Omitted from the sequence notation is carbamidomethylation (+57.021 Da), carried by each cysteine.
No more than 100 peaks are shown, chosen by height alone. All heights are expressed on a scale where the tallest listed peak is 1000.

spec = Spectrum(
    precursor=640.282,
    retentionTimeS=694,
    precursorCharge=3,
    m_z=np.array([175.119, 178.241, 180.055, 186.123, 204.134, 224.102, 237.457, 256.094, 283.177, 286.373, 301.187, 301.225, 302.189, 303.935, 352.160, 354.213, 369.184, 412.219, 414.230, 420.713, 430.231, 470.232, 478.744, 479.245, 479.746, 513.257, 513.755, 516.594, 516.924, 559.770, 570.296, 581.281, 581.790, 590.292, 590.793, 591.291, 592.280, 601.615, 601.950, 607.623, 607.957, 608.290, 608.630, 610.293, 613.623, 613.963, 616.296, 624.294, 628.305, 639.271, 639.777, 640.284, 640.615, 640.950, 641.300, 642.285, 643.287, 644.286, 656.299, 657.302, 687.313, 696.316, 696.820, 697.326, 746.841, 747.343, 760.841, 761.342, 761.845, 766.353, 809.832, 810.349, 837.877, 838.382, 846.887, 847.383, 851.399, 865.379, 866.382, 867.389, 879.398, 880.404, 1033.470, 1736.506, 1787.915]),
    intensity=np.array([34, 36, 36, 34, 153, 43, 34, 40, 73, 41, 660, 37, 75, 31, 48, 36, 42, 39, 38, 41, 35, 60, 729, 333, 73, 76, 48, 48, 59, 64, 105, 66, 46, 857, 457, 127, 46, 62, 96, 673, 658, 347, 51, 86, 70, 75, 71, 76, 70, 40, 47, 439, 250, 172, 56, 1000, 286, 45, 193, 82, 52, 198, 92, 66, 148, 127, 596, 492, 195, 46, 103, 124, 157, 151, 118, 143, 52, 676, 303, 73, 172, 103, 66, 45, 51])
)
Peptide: GSEPRDPGS(ph)PRGSEEPGK (prob. 90%)
Modifications: phosphorylation on S9 | Calculated mass: 1917.8218 Da | Share of listed intensity explained: 81% | Bond coverage: 6 of 17 | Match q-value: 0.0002 | Protein match: Arf-GAP with GTPase, ANK repeat and PH domain-containing protein 2 (Agap2, Q3UHD9) | Species: Mus musculus
Matched peaks:
  186.123 y_2-H2O
  204.134 y_2
  256.094 b_3-H2O
  283.177 y_3-H2O
  301.187 y_3
  302.189 y_3 iso1
  352.160 y_7 2+
  412.219 y_4-H2O
  430.231 y_4
  470.232 y_9-NH3 2+
  478.744 y_9 2+
  479.245 y_9 2+ iso1
  479.746 y_9 2+ iso2
  513.257 y_10-H3PO4 2+
  513.755 y_10-H3PO4 2+ iso1
  559.770 b_11-H3PO4 2+
  590.292 y_12-H3PO4 2+
  590.793 y_12-H3PO4 2+ iso1
  591.291 y_12-H3PO4 2+ iso2
  607.623 precursor-H3PO4 3+
  607.957 precursor-H3PO4 3+ iso1
  608.290 precursor-H3PO4 3+ iso2
  608.630 precursor-H3PO4 3+ iso3
  628.305 y_6-H2O
  640.284 precursor 3+
  640.615 precursor 3+ iso1
  640.950 precursor 3+ iso2
  642.285 b_6
  643.287 b_6 iso1
  644.286 b_6 iso2
  656.299 int(PRGSEE)
  657.302 int(PRGSEE) iso1
  696.316 b_14-H3PO4 2+
  696.820 b_14-H3PO4 2+ iso1
  697.326 b_14-H3PO4 2+ iso2
  760.841 b_15-H3PO4 2+
  761.342 b_15-H3PO4 2+ iso1
  761.845 b_15-H3PO4 2+ iso2
  809.832 b_15 2+
  837.877 b_17-H3PO4 2+
  838.382 b_17-H3PO4 2+ iso1
  865.379 b_9-H3PO4
  866.382 b_9-H3PO4 iso1
  867.389 b_9-H3PO4 iso2

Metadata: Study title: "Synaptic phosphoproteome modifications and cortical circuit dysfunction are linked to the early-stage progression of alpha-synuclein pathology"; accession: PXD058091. Species sampled: Mus musculus. Recorded for this sample: strain: C57; material: sensorimotor cortex homogenate; treatment: alpha-synuclein preformed fibrils; time: 3 months post-injection; extract: phosphopeptide enrichment (PolyMAC). Protease: trypsin. Mass spectrometer: Orbitrap Fusion Lumos. Fragmentation method: HCD.